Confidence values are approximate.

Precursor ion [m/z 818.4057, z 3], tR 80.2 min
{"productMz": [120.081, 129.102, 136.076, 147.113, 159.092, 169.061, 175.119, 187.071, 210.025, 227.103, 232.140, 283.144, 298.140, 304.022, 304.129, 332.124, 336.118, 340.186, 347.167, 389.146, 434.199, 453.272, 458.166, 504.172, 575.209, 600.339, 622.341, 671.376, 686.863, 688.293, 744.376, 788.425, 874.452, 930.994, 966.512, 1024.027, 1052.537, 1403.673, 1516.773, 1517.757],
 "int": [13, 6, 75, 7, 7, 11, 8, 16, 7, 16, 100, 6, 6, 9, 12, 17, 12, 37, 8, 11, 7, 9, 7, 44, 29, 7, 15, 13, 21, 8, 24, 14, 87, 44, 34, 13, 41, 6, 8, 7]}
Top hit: EGYGDALLFDELRADQLLSN(deam)GR
Confidence: confident
Mods: deamidation on N20
Elemental formula: C106H165N29O38
Calculated mass: 2452.1870 Da
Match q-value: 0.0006
Source protein: Inactive protein-arginine deiminase type-6 (PADI6, Q6TGC4)
Order not shown by the fragments: E1-G2, L8-F9, L12-D15, Q16-L18
What each peak is: 120.081 F immonium; 136.076 Y immonium; 169.061 b2-H2O; 175.119 y1; 187.071 b2; 232.140 y2; 332.124 b3-H2O; 336.118 YGD internal; 347.167 y3; 389.146 b4-H2O; 434.199 y4; 504.172 b5-H2O; 575.209 b6-H2O; 622.341 y11^2; 686.863 y12^2; 688.293 b7-H2O; 744.376 y13^2; 788.425 y7; 874.452 y15^2; 930.994 y16^2; 966.512 y17^2; 1024.027 y18^2; 1052.537 y19^2

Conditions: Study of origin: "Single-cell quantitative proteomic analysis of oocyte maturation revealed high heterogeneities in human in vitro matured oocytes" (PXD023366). The material is from Homo sapiens. Conditions of this sample: material: oocyte (single cell); time: metaphase II; treatment: in vivo maturation. Proteins were digested with trypsin. The fragmentation method was HCD, and the measurements were made on Q Exactive HF.